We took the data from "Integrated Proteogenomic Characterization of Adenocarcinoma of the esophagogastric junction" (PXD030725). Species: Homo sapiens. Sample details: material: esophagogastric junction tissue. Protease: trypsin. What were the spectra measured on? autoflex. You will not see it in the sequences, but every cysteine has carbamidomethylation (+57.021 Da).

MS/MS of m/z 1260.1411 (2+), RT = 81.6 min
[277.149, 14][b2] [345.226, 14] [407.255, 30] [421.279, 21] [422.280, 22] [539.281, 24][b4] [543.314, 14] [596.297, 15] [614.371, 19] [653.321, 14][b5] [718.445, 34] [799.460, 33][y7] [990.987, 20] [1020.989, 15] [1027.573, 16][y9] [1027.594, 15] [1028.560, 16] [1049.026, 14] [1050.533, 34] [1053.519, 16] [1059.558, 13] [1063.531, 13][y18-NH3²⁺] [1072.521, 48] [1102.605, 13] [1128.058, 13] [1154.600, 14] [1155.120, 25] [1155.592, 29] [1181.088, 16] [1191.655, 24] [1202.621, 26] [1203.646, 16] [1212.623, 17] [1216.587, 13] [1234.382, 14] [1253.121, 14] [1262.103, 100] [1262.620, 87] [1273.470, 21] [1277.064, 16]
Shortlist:
1. LYVYNDGYLLNYDLSVLQKPQ picked at isotope +1 (confidence 0.25)
2. LYVYNDGYLLN(+0.98)YDLSVLQKPQ (confidence 0.05)
Precursor neutral mass: 2518.268 Da (M+1 peak)